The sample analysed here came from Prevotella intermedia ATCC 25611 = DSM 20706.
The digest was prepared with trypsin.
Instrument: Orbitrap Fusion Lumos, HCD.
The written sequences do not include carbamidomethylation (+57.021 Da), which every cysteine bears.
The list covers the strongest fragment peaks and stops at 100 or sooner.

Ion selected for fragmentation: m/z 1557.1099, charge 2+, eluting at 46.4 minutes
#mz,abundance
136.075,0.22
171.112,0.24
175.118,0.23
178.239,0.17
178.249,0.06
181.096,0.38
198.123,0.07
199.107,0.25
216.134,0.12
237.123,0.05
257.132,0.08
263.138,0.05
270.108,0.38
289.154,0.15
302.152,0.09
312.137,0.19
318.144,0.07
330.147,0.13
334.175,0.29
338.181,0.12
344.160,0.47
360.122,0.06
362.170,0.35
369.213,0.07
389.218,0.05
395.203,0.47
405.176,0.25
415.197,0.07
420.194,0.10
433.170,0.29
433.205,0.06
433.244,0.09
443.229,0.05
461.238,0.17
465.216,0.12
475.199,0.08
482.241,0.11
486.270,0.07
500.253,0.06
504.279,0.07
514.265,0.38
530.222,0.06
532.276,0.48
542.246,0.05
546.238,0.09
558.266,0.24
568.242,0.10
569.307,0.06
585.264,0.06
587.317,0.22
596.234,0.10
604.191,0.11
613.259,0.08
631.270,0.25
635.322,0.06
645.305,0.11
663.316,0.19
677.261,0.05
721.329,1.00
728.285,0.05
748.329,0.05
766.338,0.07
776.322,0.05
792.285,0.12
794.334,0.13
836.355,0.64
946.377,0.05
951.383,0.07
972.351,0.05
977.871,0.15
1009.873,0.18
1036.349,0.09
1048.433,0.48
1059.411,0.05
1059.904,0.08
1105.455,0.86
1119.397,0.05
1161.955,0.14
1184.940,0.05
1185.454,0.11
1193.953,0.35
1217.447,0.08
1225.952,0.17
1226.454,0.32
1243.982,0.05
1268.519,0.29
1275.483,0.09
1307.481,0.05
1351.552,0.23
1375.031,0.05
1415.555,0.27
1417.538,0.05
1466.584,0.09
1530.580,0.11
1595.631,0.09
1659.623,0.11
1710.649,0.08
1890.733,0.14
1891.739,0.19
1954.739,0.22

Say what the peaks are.
175.12,y1 +R
338.18,y2 +Y
395.20,y3 +G
558.27,y4 +Y
721.33,y5 +Y
836.36,y6 +D
951.38,y7 +D
1048.43,y8 +P
1105.46,y9 +G
1268.52,y10 +Y
1415.56,y11 +M(ox)
1530.58,y12 +D
1659.62,y13 +E
1009.87,y16++ +PM(ox)D
1225.95,y20++
1307.48,y21++ +Y
171.11,b2 +VA
302.15,b3 +M
500.25,b5 +PT
663.32,b6 +Y
1351.55,y11-CH4SO
1466.58,y12-CH4SO
1595.63,y13-CH4SO
1710.65,y14-CH4SO
1954.74,y16-CH4SO
977.87,y16-CH4SO++
1193.95,y20-CH4SO++
1217.45,y20-NH3++
1275.48,y21-CH4SO++
482.24,b5-H2O
645.31,b6-H2O
635.32,a6
270.11,int. PGD
312.14,int. MPT-H2O
318.14,int. YPG
330.15,int. MPT
344.16,int. PTY-H2O
360.12,int. PM(ox)D
362.17,int. PTY
433.17,int. YPGD
530.22,int. PGDYP
604.19,int. PM(ox)DED
631.27,int. PTYPGD
677.26,int. PGDYPM(ox)
136.08,Imm-Y
1226.45,y20++ isotope

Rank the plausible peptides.
VAMPTYPGDYPM(ox)DEDM(ox)YGPDDYYGYR
How sure: 0.99
Alternatives: n/a

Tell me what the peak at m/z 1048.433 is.
The ion y8 accounts for m/z 1048.433: the last 8 residues (PDDYYGYR), charge 1+.

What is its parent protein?
DKNYY family protein (CTM58_10830, A0A2M8TQL7), residues 91 to 116 (other genes whose proteins hold it: 5).